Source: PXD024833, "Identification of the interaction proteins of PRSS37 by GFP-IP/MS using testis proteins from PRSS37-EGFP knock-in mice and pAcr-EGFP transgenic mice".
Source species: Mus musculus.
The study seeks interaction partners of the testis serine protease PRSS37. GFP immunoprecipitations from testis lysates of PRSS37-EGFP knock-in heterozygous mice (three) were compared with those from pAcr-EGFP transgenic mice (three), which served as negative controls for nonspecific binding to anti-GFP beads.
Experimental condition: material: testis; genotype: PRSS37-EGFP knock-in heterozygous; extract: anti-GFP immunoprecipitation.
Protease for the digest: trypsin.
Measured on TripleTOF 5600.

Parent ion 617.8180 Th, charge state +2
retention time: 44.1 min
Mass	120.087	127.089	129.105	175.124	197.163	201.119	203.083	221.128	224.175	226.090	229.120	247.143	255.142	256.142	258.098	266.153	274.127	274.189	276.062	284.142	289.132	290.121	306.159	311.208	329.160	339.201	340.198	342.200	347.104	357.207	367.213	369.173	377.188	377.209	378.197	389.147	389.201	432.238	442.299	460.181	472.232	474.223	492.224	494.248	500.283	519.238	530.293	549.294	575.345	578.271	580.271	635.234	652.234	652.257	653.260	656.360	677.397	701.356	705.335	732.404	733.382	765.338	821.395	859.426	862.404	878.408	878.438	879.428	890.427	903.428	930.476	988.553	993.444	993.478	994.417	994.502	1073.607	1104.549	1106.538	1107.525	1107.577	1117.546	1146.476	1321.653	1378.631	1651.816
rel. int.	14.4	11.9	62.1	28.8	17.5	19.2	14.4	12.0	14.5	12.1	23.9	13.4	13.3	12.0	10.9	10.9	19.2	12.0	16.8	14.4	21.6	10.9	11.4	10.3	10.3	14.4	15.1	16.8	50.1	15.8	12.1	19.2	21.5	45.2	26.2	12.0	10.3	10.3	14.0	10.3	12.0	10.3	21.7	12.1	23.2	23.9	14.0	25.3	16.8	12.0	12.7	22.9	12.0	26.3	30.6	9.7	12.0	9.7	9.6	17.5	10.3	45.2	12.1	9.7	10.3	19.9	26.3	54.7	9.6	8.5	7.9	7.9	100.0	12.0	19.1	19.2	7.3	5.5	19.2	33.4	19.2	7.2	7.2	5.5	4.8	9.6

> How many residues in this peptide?
10 residues in total.

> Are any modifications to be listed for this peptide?
Yep: carbamidomethylation on C6.

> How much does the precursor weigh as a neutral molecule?
Take the m/z, subtract 1.00728, multiply what remains by 2, and you get 1233.621 Da.

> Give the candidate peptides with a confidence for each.
KLDLIC(cam)DAMR
Match confidence: 0.99

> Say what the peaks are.
y8 993.444
internal-C(cam)DA 347.104
y6 765.338
y5 652.257
y5-NH3 635.234
y4 492.224
y2-NH3 289.132
y7 878.408
y9 1106.538
internal-LDL 342.200
b3 357.207
b2-H2O 224.175
b3-H2O 339.201
internal-IC(cam)D 389.147
y2 306.159

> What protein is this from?
Elongator complex protein 1 (Elp1, Q7TT37), residues 816 to 825.

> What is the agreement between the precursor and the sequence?
m/z (calc) = 617.8178; error = +0.4 ppm.

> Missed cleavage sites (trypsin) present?
Yes: after K1 (1 in all).